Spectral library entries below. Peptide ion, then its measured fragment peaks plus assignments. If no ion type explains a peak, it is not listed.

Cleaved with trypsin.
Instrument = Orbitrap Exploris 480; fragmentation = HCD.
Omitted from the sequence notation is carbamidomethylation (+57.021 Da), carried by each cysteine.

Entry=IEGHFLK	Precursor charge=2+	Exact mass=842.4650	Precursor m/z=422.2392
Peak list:
1. 102.055 / 217 [imm. E]
2. 110.071 / 262 [imm. H]
3. 120.080 / 432 [imm. F]
4. 129.102 / 379 [y1-H2O+]
5. 130.086 / 151 [y1-NH3+]
6. 147.112 / 279 [y1+]
7. 195.087 / 111 [internal-GH]
8. 215.138 / 629 [a2+]
9. 243.133 / 257 [b2+]
10. 260.196 / 54 [y2+]
11. 301.176 / 46 [y5++]
12. 324.130 / 120 [internal-EGH]
13. 342.156 / 276 [internal-GHF]
14. 356.691 / 69 [y6-H2O++]
15. 407.265 / 185 [y3+]
16. 409.220 / 64 [a4+]
17. 437.216 / 60 [b4+]
18. 455.235 / 107 [internal-GHFL]
19. 471.195 / 151 [internal-EGHF]
20. 544.323 / 59 [y4+]
21. 556.286 / 76 [a5+]
22. 584.281 / 235 [b5+]
23. 601.345 / 884 [y5+]
24. 697.365 / 51 [b6+]
25. 712.376 / 171 [y6-H2O+]
26. 730.386 / 999 [y6+]
$$$$
Conf.: 0.99

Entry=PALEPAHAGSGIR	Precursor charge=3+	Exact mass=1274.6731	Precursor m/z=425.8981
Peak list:
1. 102.055 / 65 [imm. E]
2. 110.071 / 871 [imm. H]
3. 141.102 / 897 [a2+]
4. 143.118 / 55 [internal-GI-CO]
5. 157.133 / 271 [internal-AL-CO]
6. 158.093 / 44 [y1-NH3+]
7. 169.097 / 688 [b2+]
8. 171.113 / 50 [internal-GI]
9. 175.119 / 205 [y1+]
10. 185.129 / 321 [internal-AL]
11. 209.103 / 72 [internal-AH]
12. 215.139 / 184 [internal-LE-CO]
13. 243.133 / 143 [internal-LE]
14. 282.180 / 129 [b3+]
15. 306.154 / 71 [internal-PAH]
16. 314.170 / 74 [internal-ALE]
17. 345.224 / 44 [y3+]
18. 349.190 / 422 [y7++]
19. 358.689 / 164 [b7++]
20. 377.191 / 44 [internal-PAHA]
21. 384.707 / 77 [y8++]
22. 411.223 / 246 [b4+]
23. 424.229 / 49 [y9-H2O++]
24. 432.257 / 55 [y4+]
25. 433.234 / 999 [y9++]
26. 466.230 / 92 [b10++]
27. 488.751 / 363 [y10-H2O++]
28. 489.276 / 679 [y5+]
29. 497.757 / 73 [y10++]
30. 551.319 / 43 [a6+]
31. 554.297 / 115 [y11++]
32. 560.314 / 848 [y6+]
33. 579.311 / 229 [b6+]
34. 589.815 / 282 [y12++]
35. 697.373 / 245 [y7+]
36. 768.408 / 131 [y8+]
37. 865.460 / 649 [y9+]
38. 994.498 / 70 [y10+]
$$$$
Conf.: 0.99